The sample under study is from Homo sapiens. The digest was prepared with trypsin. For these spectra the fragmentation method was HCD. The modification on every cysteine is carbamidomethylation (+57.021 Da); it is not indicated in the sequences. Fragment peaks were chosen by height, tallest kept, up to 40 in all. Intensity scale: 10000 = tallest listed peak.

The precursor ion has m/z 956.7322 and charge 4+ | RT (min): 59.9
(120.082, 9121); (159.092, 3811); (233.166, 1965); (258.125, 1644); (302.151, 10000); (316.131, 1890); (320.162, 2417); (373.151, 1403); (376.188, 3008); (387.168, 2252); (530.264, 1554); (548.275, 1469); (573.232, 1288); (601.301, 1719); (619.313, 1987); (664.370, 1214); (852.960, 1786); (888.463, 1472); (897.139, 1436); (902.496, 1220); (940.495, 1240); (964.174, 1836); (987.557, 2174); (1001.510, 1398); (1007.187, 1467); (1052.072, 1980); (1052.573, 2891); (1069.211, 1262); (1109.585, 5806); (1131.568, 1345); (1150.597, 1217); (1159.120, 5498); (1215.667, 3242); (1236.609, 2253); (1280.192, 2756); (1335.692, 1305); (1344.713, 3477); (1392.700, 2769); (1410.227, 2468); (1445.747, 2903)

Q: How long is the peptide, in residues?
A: The peptide is 34 residues long.

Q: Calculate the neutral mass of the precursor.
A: The calculation (m/z − 1.00728) × 4 returns 3822.900 Da.

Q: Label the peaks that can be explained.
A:
ion	m/z
y5	664.37
y7	888.46
y10	1236.61
y12	1392.70
y15(2+)	852.96
y16(2+)	902.50
y18(2+)	987.56
y19(2+)	1052.07
y20(2+)	1109.59
y21(2+)	1159.12
y22(2+)	1215.67
y23(2+)	1280.19
y24(2+)	1344.71
y25(2+)	1410.23
y25(3+)	940.50
y26(2+)	1445.75
y26(3+)	964.17
y27(3+)	1007.19
y28(3+)	1069.21
b3	320.16
b5	548.28
b6	619.31
y9-18	1131.57
y21-17(2+)	1150.60
b3-18	302.15
b5-18	530.26
b6-18	601.30
int. AW	258.13
int. WE	316.13
int. DAW	373.15
int. FLD	376.19
int. AWE	387.17
Imm-F	120.08
Imm-W	159.09
y19(2+)+i	1052.57

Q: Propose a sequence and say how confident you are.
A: ATFLDAWEAMEELVDEGLVKALGVSNFSHFQIEK [confident]

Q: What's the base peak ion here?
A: mz=302.151; ion=b3-18; description=the first 3 residues (ATF), charge 1+ after loss of water

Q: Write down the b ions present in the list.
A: b3, b5 and b6.

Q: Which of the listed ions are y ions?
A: y5, y7, y10, y12, y15, y16, y18, y19, y20, y21, y22, y23, y24, y25, y26, y27 and y28.

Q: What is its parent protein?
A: Aldo-keto reductase family 1 member B10 (AKR1B10, O60218), residues 136 to 169.